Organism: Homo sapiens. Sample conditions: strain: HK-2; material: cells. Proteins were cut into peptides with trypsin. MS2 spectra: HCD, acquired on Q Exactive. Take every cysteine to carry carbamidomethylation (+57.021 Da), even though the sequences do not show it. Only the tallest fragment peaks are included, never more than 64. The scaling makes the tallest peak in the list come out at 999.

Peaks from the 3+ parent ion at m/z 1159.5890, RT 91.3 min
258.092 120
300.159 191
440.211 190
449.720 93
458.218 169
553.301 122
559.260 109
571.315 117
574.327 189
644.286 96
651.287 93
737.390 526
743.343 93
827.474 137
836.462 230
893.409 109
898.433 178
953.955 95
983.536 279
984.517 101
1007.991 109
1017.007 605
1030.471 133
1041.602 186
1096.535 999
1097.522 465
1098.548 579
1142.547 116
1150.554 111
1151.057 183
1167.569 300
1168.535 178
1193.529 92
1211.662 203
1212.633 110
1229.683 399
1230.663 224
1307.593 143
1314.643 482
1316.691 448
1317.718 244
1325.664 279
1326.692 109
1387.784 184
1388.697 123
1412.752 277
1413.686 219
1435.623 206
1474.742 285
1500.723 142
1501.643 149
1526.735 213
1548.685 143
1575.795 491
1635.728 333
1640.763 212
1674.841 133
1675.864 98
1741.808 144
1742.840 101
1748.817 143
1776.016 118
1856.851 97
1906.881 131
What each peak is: y8²⁺ = 449.720; b5-NH3 = 553.301; b8 = 827.474; y8 = 898.433; b10 = 1041.602; y10 = 1096.535; y11-NH3 = 1150.554; y11 = 1167.569; y12 = 1314.643; y24²⁺ = 1325.664; y13 = 1413.686; b28-NH3²⁺ = 1474.742; y14 = 1500.723; y31²⁺ = 1674.841
Peptide matches:
1. KLQAETGVTISQVDEETFSVFAPTPSAMHEAR [very likely, 90%]
Calculated mass: 3475.6929 Da | Matched intensity: 26% | Cleavages seen: 9 of 31 | Taxon: Homo sapiens | Measured neutral mass: 3475.745 Da
Further peaks fit a co-eluting peptide: DALLSALSIQNYHLECNETK [z=2] - b3 = 300.159; b6 = 571.315; y5 = 651.287; y7 = 893.409; y8 = 1030.471